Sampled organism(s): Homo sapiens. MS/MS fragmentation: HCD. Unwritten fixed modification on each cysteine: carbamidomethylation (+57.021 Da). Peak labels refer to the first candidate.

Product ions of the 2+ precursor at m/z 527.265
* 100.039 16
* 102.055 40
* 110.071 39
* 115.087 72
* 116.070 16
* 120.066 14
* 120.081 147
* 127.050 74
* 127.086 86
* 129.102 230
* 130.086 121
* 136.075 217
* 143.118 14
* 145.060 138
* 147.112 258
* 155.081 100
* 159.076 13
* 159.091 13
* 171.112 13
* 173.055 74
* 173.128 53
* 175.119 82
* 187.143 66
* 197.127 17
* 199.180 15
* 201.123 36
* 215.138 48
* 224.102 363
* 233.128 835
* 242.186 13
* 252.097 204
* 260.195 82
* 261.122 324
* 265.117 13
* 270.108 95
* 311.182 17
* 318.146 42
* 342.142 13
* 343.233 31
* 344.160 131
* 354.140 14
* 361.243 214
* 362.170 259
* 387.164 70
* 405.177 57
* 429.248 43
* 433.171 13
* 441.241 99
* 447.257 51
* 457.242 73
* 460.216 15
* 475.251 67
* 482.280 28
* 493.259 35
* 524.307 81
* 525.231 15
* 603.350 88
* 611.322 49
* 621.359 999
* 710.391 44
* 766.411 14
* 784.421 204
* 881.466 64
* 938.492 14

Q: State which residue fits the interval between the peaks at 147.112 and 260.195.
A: Observed 113.083, residue mass 113.084, matched to leucine or isoleucine (L/I).

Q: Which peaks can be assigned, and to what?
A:
ion	m/z
y1	147.11
y2	260.20
y3	361.24
y4	524.31
y5	621.36
y5(2+)	311.18
y6	784.42
y7	881.47
y7(2+)	441.24
y8	938.49
b2	173.06
b3	270.11
b4	433.17
y1-H2O	129.10
y1-NH3	130.09
y2-H2O	242.19
y3-H2O	343.23
y5-H2O	603.35
y6-H2O	766.41
b3-H2O	252.10
a2	145.06
a4	405.18
GP-CO internal	127.09
GP internal	155.08
TL-CO internal	187.14
TL-H2O internal	197.13
TL internal	215.14
PY-CO internal	233.13
PY internal	261.12
YT internal	265.12
GPY internal	318.15
PYT-H2O internal	344.16
PYT internal	362.17
PYTL internal	475.25
YPYT internal	525.23
imm Y	136.08

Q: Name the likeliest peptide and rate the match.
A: N[+0.9840]GPYPYTLK (very high)

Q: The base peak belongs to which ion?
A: The peak at m/z 621.359 belongs to y5, i.e. the last 5 residues (PYTLK), charge 1+.

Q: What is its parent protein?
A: Heterogeneous nuclear ribonucleoprotein L (HNRNPL, P14866), residues 571 to 579.

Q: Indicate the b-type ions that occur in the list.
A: b2, b3 and b4.